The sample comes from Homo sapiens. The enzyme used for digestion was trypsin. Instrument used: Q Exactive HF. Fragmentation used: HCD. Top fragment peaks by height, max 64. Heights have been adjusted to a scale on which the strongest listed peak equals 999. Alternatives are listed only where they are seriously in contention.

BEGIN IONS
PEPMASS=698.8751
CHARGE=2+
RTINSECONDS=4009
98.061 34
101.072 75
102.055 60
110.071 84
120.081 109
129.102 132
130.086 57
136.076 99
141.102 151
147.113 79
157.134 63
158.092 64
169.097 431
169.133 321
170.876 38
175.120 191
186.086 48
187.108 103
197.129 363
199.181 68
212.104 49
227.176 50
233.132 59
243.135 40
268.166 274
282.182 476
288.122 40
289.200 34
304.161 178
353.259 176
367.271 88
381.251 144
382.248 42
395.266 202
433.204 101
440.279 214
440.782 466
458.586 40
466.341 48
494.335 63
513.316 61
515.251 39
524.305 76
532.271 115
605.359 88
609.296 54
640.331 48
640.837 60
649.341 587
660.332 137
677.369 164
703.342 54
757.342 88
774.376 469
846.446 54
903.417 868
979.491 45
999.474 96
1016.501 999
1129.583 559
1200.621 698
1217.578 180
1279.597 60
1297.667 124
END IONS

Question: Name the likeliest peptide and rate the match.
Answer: VPALLENQVEER (0.99)

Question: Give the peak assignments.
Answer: y1 at 175.120; y2 at 304.161; y3 at 433.204; y4 at 532.271; y5 at 660.332; y6 at 774.376; y7 at 903.417; y8 at 1016.501; y9 at 1129.583; y10 at 1200.621; y11 at 1297.667; y11 2+ at 649.341; b2 at 197.129; b3 at 268.166; b4 at 381.251; b5 at 494.335; y1-NH3 at 158.092; y4-NH3 at 515.251; y6-NH3 at 757.342; y8-NH3 at 999.474; y11-H2O 2+ at 640.331; b6-H2O at 605.359; a2 at 169.133; a5 at 466.341; internal-PA-CO at 141.102; internal-PA at 169.097; internal-LL-CO at 199.181; internal-LL at 227.176; internal-LE at 243.135; internal-PAL at 282.182; internal-PALL at 395.266; internal-PALLE at 524.305; imm(Q) at 101.072; imm(E) at 102.055; y11-H2O 2+ M+1 at 640.837

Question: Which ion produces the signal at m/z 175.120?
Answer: Assignment for m/z 175.120: y1, i.e. the last residue (R), charge 1+.

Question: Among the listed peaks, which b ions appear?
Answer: b2, b3, b4 and b5.

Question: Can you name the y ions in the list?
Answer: y1, y2, y3, y4, y5, y6, y7, y8, y9, y10 and y11.